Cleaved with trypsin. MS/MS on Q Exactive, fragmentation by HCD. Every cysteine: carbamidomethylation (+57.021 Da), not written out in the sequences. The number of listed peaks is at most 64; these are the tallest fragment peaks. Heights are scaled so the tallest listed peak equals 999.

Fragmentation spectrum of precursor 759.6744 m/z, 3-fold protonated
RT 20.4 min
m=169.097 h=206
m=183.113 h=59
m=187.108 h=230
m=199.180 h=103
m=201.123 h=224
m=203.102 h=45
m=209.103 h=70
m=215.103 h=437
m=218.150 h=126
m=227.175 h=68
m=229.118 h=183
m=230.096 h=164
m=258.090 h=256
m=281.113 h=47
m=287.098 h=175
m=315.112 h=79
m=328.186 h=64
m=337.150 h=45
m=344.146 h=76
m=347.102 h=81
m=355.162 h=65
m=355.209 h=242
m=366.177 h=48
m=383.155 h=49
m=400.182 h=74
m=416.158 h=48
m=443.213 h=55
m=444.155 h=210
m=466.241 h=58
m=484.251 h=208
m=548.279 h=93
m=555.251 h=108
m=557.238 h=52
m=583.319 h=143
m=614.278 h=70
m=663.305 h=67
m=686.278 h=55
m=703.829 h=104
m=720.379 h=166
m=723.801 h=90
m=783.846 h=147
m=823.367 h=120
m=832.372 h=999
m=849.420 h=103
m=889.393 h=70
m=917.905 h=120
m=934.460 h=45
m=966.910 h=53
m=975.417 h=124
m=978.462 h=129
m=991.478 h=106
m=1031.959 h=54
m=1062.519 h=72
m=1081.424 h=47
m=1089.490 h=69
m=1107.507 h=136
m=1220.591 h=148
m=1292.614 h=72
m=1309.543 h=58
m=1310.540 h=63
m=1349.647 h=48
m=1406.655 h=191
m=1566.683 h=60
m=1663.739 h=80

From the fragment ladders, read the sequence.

With m/z 759.6744 and charge 3+, the precursor has a neutral mass of 2276.001 Da.

The y series is read from the C-terminus and starts from water plus a proton (19.018):
y2 218.150: +199.132 = a gap that fits A + K (order open)
y3 355.209: +137.059 = H
y4 484.251: +129.042 = E
y5 583.319: +99.068 = V
y6 720.379: +137.060 = H
y7 849.420: +129.041 = E
y8 978.462: +129.042 = E
y9 1107.507: +129.045 = E
y10 1220.591: +113.084 = L/I
y(n) 1406.655: +186.064 = a gap that fits W, or A + D, or E + G (order open)
y(n) 1566.683: +160.028 = C(+57.02)
y(n) 1663.739: +97.056 = P
Last y -> MH+ (whole peptide): 613.27 = residues not identified by this step

b series, N-terminal residue first, counted from a proton (1.007):
b2 215.103: +214.096 = a gap that fits D + V (order open)
b3 328.186: +113.083 = L/I
b4 443.213: +115.027 = D
b6 614.278: +171.065 = a gap that fits G + N (order open)

Together the steps give <gap 214.096>LD<gap 171.065>PC<gap 186.064>LEEEHVEH<gap 199.132>, with each open stretch written as its mass. L = Leu or Ile.

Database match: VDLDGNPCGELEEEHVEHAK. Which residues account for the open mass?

The gap of 214.096 is VD, calculated 214.095.
The gap of 171.065 is GN, calculated 171.064.
The gap of 186.064 is GE, calculated 186.064.
The gap of 199.132 is AK, calculated 199.132.
Total: 2276.002 Da calculated, 2276.001 Da from the precursor.

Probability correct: 99%
Peak assignments: 187.108 -> a2 | 201.123 -> y2-NH3 | 209.103 -> HA internal | 215.103 -> b2 | 218.150 -> y2 | 229.118 -> DL internal | 230.096 -> PC-CO internal | 258.090 -> PC internal | 287.098 -> DGN internal | 315.112 -> PCG internal | 328.186 -> b3 | 344.146 -> DLD internal | 347.102 -> CGE internal | 355.209 -> y3 | 366.177 -> EHV internal | 400.182 -> LDGN internal | 443.213 -> b4 | 444.155 -> PCGE internal | 466.241 -> y4-H2O | 484.251 -> y4 | 557.238 -> PCGEL internal | 583.319 -> y5 | 614.278 -> b6 | 686.278 -> PCGELE internal | 703.829 -> y12^2+ | 720.379 -> y6 | 783.846 -> y13^2+ | 823.367 -> y14-H2O^2+ | 832.372 -> y14^2+ | 849.420 -> y7 | 889.393 -> y15^2+ | 917.905 -> y16^2+ | 966.910 -> y17-NH3^2+ | 975.417 -> y17^2+ | 978.462 -> y8 | 1031.959 -> y18^2+ | 1107.507 -> y9 | 1220.591 -> y10 | 1406.655 -> y12 | 1566.683 -> y13 | 1663.739 -> y14